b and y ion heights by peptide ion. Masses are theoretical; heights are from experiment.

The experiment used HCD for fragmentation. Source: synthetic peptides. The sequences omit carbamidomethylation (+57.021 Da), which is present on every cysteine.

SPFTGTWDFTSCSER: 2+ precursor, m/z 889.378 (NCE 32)
175.119	23	y1
185.092	49	b2
304.162	5	y2
332.160	32	b3
391.194	10	y3
433.208	17	b4
490.230	6	b5
591.277	5	b6
723.801	1	y12++
845.862	12	y14++
1001.399	78	y8
1187.479	74	y9
1288.526	38	y10
1345.548	100	y11
1446.595	70	y12
1593.664	30	y13

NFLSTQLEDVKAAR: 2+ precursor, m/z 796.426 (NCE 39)
175.119	35	y1
246.156	13	y2
262.119	95	b2
317.193	25	y3
375.203	65	b3
394.717	1	y7++
445.288	27	y4
451.259	2	y8++
462.235	4	b4
515.288	1	y9++
544.357	100	y5
565.812	4	y10++
609.328	4	y11++
659.383	39	y6
665.870	2	y12++
788.426	52	y7
901.510	60	y8
1029.569	28	y9
1130.616	42	y10
1217.648	89	y11
1330.733	27	y12

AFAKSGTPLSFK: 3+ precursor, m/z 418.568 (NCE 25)
147.113	14	y1
219.113	29	b2
290.150	3	b3
294.181	10	y2
296.179	100	y5++
332.177	3	b7++
346.703	1	y6++
380.703	3	b8++
381.213	40	y3
418.245	38	b4
418.729	17	y8++
482.777	16	y9++
494.297	30	y4
505.277	1	b5
518.295	56	y10++
562.298	10	b6
591.350	76	y5
591.830	33	y11++
663.346	25	b7
692.398	1	y6
749.419	8	y7
836.451	42	y8
964.546	2	y9

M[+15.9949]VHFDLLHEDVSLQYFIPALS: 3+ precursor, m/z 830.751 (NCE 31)
110.071	13	imm(H)
219.134	12	y2
247.111	2	b2
290.171	3	y3
384.170	7	b3
387.224	65	y4
500.308	3	y5
505.250	3	b8++
531.238	2	b4
569.771	5	b9++
627.285	25	b10++
646.265	5	b5
676.819	33	b11++
720.335	33	b12++
759.349	5	b6
776.877	18	b13++
840.906	100	b14++
872.433	9	b7
922.438	50	b15++
995.972	14	b16++
1009.492	4	b8
1052.514	3	b17++
1138.535	3	b9
1253.562	5	b10
1352.630	4	b11
1439.662	2	b12
1552.746	3	b13

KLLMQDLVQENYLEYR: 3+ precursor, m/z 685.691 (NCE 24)
175.119	24	y1
242.186	5	b2
338.182	42	y2
355.270	11	b3
421.744	18	b7++
429.211	7	y6++
467.225	48	y3
471.278	16	b8++
486.311	9	b4
493.733	6	y7++
535.307	13	b9++
557.762	40	y8++
580.309	89	y4
599.829	20	b10++
607.296	15	y9++
656.850	12	b11++
729.396	58	b6
738.382	37	b12++
743.372	44	y5
842.480	100	b7
857.415	47	y6
859.445	7	b14++
907.443	9	y14++
941.549	80	b8
986.458	62	y7
1069.607	22	b9
1114.516	60	y8
1198.650	8	b10
1213.585	6	y9
1312.693	6	b11